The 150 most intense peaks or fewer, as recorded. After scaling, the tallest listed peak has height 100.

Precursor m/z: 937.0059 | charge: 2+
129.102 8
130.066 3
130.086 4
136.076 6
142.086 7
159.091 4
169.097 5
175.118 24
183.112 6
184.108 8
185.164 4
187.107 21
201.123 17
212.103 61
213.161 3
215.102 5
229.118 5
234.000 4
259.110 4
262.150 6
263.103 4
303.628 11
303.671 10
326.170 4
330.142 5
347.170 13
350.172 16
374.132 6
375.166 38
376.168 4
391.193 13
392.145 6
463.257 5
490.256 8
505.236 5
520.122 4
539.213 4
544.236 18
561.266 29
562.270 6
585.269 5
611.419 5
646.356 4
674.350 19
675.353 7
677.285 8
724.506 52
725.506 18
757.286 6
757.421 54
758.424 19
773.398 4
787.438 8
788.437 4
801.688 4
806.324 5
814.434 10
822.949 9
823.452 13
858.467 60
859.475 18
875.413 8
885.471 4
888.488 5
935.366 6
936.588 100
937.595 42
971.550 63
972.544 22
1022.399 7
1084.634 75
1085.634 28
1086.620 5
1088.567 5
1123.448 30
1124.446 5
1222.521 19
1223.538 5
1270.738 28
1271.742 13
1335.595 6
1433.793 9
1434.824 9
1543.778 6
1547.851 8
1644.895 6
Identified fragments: 136.076 immonium Y, 169.097 int(PA), 175.118 y1, 184.108 int(PN-CO), 187.107 int(VS), 201.123 a2, 212.103 int(PN), 229.118 b2, 326.170 b3, 350.172 int(YK(cm)), 375.166 int(PNY), 376.168 int(PNY) M+1, 391.193 y3, 463.257 int(YK(cm)L), 490.256 y4, 561.266 int(PNYK(cm)), 562.270 int(PNYK(cm)) M+1, 585.269 b5-H2O, 674.350 int(PNYK(cm)L), 675.353 int(PNYK(cm)L) M+1, 757.421 y7, 758.424 y7 M+1, 787.438 int(PNYK(cm)LI), 788.437 int(PNYK(cm)LI) M+1, 814.434 y14-NH3^2, 822.949 y14^2, 823.452 y14^2 M+1, 858.467 y8, 859.475 y8 M+1, 971.550 y9, 1084.634 y10, 1085.634 y10 M+1, 1270.738 y11, 1271.742 y11 M+1, 1433.793 y12, 1547.851 y13, 1644.895 y14
Best hit: EVPNYK(cm)LITPAVVSER (75%)

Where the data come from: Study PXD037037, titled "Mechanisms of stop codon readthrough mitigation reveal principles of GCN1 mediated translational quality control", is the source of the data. Species in the dataset: Caenorhabditis elegans and Homo sapiens. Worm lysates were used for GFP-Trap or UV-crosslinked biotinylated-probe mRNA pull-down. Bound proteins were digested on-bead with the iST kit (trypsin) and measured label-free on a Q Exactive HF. The proteins were cleaved with trypsin. Run on Q Exactive HF, fragmented with HCD.